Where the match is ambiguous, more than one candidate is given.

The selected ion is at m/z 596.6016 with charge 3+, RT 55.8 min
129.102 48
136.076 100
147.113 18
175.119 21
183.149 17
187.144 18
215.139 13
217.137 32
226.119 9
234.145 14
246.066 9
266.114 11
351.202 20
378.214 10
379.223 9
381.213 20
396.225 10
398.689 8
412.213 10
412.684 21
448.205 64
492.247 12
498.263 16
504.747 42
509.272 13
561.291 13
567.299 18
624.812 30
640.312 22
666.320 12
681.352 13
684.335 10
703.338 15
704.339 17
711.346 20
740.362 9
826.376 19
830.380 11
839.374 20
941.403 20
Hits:
#1 QGPISSNYDDAMQFSK (confidence 99%)
PTMs: none | Monoisotopic mass: 1786.7832 Da | Explained intensity: 44% | Bonds covered: 10 of 15 | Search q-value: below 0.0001 | Precursor neutral mass: 1786.783 Da | Residues the ladder does not order: Q1-I4, S5-N7
Explained peaks: 129.10 = y1-H2O, 136.08 = imm(Y), 147.11 = y1, 234.15 = y2, 266.11 = b3-NH3, 378.21 = b4-H2O, 381.21 = y3, 396.23 = b4, 492.25 = y4-NH3, 509.27 = y4, 640.31 = y5, 666.32 = b7-H2O, 684.34 = b7, 711.35 = y6, 826.38 = y7, 941.40 = y8

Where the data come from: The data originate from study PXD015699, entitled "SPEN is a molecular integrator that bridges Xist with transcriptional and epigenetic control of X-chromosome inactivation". This one is from Mus musculus. Experimental condition: material: nuclear extract; extract: GFP-trap immunoprecipitate. Proteins were digested with trypsin. Fragment spectra were generated by HCD and measured on Q Exactive HF-X.